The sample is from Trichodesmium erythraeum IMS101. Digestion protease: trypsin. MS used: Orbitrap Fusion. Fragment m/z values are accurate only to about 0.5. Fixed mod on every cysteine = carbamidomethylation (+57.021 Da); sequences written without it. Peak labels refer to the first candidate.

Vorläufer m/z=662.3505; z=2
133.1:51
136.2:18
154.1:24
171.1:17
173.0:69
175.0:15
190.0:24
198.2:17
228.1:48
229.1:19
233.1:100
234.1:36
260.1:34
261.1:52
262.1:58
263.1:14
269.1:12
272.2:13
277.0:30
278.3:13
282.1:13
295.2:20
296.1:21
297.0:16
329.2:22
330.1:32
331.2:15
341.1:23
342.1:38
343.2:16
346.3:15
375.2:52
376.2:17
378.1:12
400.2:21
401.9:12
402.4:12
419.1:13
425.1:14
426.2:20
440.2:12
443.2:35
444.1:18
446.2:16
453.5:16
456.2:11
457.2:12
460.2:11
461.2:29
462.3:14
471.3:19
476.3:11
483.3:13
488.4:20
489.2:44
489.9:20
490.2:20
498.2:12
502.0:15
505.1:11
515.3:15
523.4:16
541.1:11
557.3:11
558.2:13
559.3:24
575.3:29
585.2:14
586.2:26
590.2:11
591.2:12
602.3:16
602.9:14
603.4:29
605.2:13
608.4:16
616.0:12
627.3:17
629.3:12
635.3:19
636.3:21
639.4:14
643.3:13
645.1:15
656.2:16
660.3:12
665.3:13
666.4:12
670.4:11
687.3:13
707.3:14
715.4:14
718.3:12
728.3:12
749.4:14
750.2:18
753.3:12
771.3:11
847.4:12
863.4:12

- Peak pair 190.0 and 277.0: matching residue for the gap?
  Subtraction gives 87.0, which matches the residue mass of serine (S) (87.0).

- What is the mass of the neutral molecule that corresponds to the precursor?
  1322.686 Da, the result of (m/z minus 1.00728) times 2.

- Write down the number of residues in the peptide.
  A total of 12 residues.

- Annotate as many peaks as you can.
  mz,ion
233.1,a2
173.0,y2-NH3
261.1,b2
133.1,y1
489.2,b4
443.2,y5-H2O
260.1,y3-NH3
330.1,y4-H2O
277.0,y3
575.3,y6
461.2,y5
190.0,y2
471.3,b4-H2O
602.3,b5
346.3,a3
749.4,b6
863.4,b7
557.3,y6-H2O

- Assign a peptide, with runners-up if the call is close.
  FILDIFNLASGN - 99%

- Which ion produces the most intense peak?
  That peak, m/z 233.1, is a2: the first 2 residues (FI), charge 1+, minus CO.

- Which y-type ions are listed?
  y1, y2, y3, y5 and y6.